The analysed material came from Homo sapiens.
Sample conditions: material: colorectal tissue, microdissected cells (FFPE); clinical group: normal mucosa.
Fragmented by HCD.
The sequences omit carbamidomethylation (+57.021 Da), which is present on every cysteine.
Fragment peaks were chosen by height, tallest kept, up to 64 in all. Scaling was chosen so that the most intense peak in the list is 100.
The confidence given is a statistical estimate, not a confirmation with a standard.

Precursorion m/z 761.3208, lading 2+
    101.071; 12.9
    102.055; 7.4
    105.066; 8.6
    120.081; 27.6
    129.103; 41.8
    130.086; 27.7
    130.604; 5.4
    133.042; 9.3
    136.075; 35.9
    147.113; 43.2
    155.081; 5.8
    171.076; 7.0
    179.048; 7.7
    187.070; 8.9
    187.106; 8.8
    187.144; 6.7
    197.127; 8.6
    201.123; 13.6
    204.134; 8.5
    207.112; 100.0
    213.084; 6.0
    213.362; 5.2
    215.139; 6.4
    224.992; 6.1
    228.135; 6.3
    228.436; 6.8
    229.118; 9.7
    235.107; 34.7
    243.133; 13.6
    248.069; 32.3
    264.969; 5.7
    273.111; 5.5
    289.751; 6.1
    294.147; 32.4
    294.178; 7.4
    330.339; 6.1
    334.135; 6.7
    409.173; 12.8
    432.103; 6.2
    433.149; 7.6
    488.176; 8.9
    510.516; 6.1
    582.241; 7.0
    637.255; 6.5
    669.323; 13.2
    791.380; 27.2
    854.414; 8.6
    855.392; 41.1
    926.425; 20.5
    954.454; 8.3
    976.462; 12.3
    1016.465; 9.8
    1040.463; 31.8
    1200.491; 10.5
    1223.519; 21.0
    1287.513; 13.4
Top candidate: SFSCNAGEFLDM[Oxidation]K
Certainty: 0.99
Molecular formula: C64H96N16O23S2
Intensity explained: 64%
Bond coverage: 9 of 12
Source protein: Endosome/lysosome-associated apoptosis and autophagy regulator 1 (ELAPOR1, Q6UXG2)
Species: Homo sapiens
Neutral mass: 1520.627 Da
Order not fixed by the main ion series: S1-F2, G7-E8, F9-L10
Labelled peaks: 147.113 y1, 294.147 y2, 409.173 y3, 669.323 y5, 855.392 y7, 926.425 y8, 1040.463 y9, 1200.491 y10, 1287.513 y11, 235.107 b2, 129.103 y1-18, 130.086 y1-17, 976.462 y9-64, 207.112 a2, 187.070 int GE, 201.123 int LD-28, 229.118 int LD, 248.069 int SC, 433.149 int SCNA, 102.055 imm(E), 120.081 imm(F), 133.042 imm(C(cam))